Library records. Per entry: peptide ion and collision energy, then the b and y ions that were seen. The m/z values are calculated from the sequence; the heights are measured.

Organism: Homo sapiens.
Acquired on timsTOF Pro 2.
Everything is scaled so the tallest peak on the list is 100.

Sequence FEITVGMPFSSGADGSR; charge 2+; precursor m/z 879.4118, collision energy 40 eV
moz = 277.118; h = 46.0; label = b2
moz = 319.172; h = 68.3; label = y3
moz = 390.202; h = 80.1; label = b3
moz = 491.250; h = 40.4; label = b4
moz = 562.258; h = 37.3; label = y6
moz = 647.340; h = 100.0; label = b6
moz = 649.290; h = 65.8; label = y7
moz = 736.322; h = 80.8; label = y8
moz = 778.380; h = 44.1; label = b7
moz = 875.433; h = 77.0; label = b8
moz = 980.443; h = 67.7; label = y10
moz = 1022.502; h = 67.1; label = b9
moz = 1168.505; h = 87.0; label = y12
moz = 1267.574; h = 67.7; label = y13
moz = 1481.705; h = 50.3; label = y15

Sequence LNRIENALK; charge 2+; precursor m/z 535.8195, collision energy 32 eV
moz = 260.197; h = 51.3; label = y2
moz = 574.320; h = 34.5; label = y5
moz = 626.362; h = 41.9; label = b5
moz = 687.404; h = 23.5; label = y6
moz = 740.405; h = 40.0; label = b6
moz = 811.442; h = 100.0; label = b7
moz = 924.526; h = 20.6; label = b8

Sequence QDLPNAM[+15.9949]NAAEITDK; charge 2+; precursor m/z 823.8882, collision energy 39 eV
moz = 262.140; h = 49.5; label = y2
moz = 357.177; h = 100.0; label = b3
moz = 363.187; h = 56.4; label = y3
moz = 476.271; h = 76.5; label = y4
moz = 605.314; h = 75.5; label = y5
moz = 639.310; h = 58.8; label = b6
moz = 676.351; h = 44.6; label = y6
moz = 747.388; h = 55.4; label = y7
moz = 786.345; h = 43.6; label = b7
moz = 861.431; h = 37.7; label = y8
moz = 900.388; h = 67.6; label = b8
moz = 1079.504; h = 66.7; label = y10
moz = 1193.547; h = 28.4; label = y11
moz = 1290.599; h = 36.8; label = y12

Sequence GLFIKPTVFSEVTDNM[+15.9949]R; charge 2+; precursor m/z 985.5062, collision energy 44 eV
moz = 318.181; h = 75.5; label = b3
moz = 431.265; h = 100.0; label = b4
moz = 436.197; h = 69.0; label = y3
moz = 856.529; h = 61.1; label = b8
moz = 967.415; h = 54.7; label = y8
moz = 1411.652; h = 56.1; label = y12

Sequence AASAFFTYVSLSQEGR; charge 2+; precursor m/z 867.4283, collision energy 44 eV
moz = 301.151; h = 100.0; label = b4
moz = 361.183; h = 90.8; label = y3
moz = 448.219; h = 84.0; label = b5
moz = 489.242; h = 44.2; label = y4
moz = 576.274; h = 71.8; label = y5
moz = 595.287; h = 78.2; label = b6
moz = 689.358; h = 29.6; label = y6
moz = 696.335; h = 43.2; label = b7
moz = 776.390; h = 55.8; label = y7
moz = 859.398; h = 40.3; label = b8
moz = 875.458; h = 85.0; label = y8
moz = 958.467; h = 54.3; label = b9
moz = 1038.521; h = 62.6; label = y9
moz = 1139.569; h = 39.3; label = y10
moz = 1286.638; h = 38.8; label = y11
moz = 1433.706; h = 29.6; label = y12
moz = 1504.743; h = 33.0; label = y13

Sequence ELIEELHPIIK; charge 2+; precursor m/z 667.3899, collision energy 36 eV
moz = 243.134; h = 55.8; label = b2
moz = 356.218; h = 4.3; label = b3
moz = 373.281; h = 66.8; label = y3
moz = 470.334; h = 64.0; label = y4
moz = 607.393; h = 62.0; label = y5
moz = 614.303; h = 57.2; label = b5
moz = 720.477; h = 33.2; label = y6
moz = 727.387; h = 100.0; label = b6
moz = 849.519; h = 64.9; label = y7
moz = 864.446; h = 65.4; label = b7
moz = 978.562; h = 52.9; label = y8
moz = 1091.646; h = 72.6; label = y9

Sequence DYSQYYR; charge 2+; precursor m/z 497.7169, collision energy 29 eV
moz = 279.098; h = 37.4; label = b2
moz = 338.182; h = 37.7; label = y2
moz = 501.246; h = 47.3; label = y3
moz = 629.304; h = 62.5; label = y4
moz = 657.251; h = 23.5; label = b5
moz = 716.336; h = 100.0; label = y5
moz = 879.400; h = 23.5; label = y6

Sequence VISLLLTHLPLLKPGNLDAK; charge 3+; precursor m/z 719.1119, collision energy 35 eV
moz = 218.150; h = 23.3; label = y2
moz = 413.276; h = 61.4; label = b4
moz = 526.360; h = 29.3; label = b5
moz = 583.351; h = 59.9; label = y11^2
moz = 639.893; h = 43.0; label = y12^2
moz = 708.422; h = 36.5; label = y13^2
moz = 714.378; h = 34.9; label = y7
moz = 721.479; h = 33.7; label = b13^2
moz = 740.492; h = 41.8; label = b7
moz = 758.946; h = 64.6; label = y14^2
moz = 815.488; h = 100.0; label = y15^2
moz = 842.473; h = 36.9; label = y8
moz = 969.593; h = 24.9; label = b18^2
moz = 972.088; h = 56.6; label = y18^2
moz = 990.635; h = 51.4; label = b9
moz = 1441.950; h = 46.2; label = b13